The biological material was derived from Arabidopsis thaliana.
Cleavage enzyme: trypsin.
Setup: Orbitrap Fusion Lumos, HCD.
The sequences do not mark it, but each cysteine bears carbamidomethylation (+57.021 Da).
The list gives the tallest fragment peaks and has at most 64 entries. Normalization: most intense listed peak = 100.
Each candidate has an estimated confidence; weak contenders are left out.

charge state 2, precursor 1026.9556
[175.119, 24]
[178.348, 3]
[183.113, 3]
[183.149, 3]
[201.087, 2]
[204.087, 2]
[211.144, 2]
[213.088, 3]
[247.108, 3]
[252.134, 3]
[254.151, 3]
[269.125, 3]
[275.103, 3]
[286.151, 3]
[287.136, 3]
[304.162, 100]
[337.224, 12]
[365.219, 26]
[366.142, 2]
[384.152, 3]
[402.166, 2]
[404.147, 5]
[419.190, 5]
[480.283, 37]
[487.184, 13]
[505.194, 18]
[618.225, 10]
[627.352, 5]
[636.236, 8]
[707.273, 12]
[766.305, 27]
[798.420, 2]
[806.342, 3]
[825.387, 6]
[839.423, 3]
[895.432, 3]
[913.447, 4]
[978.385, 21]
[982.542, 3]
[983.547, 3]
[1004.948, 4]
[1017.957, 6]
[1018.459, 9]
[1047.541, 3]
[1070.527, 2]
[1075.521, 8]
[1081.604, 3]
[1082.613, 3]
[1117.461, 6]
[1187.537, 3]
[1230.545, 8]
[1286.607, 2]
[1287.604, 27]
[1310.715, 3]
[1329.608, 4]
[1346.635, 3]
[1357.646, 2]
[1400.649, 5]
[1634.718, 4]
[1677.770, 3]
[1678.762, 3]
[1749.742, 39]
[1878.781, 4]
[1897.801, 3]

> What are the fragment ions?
[(175.12, "y1+ +R"), (304.16, "y2+ +E"), (419.19, "y3+ +D"), (766.31, "y6+ +MSE"), (978.39, "y8+ +PD"), (1346.64, "y11+ +VLR"), (825.39, "y14++ +TMA"), (275.10, "b2+ +[Gln->pyro-Glu]-QY"), (404.15, "b3+ +E"), (505.19, "b4+ +T"), (636.24, "b5+ +M"), (707.27, "b6+ +A"), (806.34, "b7+ +V"), (1075.52, "b9+ +LR"), (1287.60, "b11+ +PD"), (1634.72, "b14+ +MSE"), (1749.74, "b15+ +D"), (1878.78, "b16+ +E"), (286.15, "y2-H2O+"), (287.14, "y2-NH3+"), (402.17, "y3-NH3+"), (1117.46, "y9-NH3+"), (1230.55, "y10-NH3+"), (1329.61, "y11-NH3+"), (487.18, "b4-H2O+"), (618.23, "b5-H2O+"), (1400.65, "b12-H2O+"), (247.11, "a2+"), (1017.96, "precursor-H2O++"), (213.09, "PD internal"), (1018.46, "precursor-H2O++ isotope")]

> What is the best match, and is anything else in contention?
1. [Gln->pyro-Glu]-QYETMAVLRPDMSEDER, 99%

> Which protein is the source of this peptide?
Small ribosomal subunit protein bS6c (RPS6, Q8VY91), residues 102 to 118; number of other genes with the same peptide: 1.